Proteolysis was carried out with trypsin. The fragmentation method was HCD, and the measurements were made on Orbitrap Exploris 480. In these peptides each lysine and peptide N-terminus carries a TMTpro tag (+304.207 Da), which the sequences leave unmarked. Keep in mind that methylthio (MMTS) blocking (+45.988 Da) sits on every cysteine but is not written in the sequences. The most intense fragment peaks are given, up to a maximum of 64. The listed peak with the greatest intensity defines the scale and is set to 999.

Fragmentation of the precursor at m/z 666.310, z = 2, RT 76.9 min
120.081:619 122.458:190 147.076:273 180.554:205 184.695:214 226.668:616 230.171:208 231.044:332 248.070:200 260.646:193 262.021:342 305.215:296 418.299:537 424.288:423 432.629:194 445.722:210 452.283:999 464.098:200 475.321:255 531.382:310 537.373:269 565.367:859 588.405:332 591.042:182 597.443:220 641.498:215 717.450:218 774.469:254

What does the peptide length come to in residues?
The peptide has 9 residues.

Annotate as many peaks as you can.
418.299: b_1 | 588.405: b_3 | 305.215: cleaved tag | 147.076: y_1 | 475.321: b_2 | 774.469: b_5 | 717.450: b_4

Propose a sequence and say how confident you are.
IGLEGCLCQ
Match probability: 0.99

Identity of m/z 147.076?
mz=147.076; ion=y_1; description=the last residue (Q), charge 1+

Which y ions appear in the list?
y1.

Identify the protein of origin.
Cleavage and polyadenylation specificity factor subunit 2 (CPSF2, Q9P2I0), residues 758 to 766.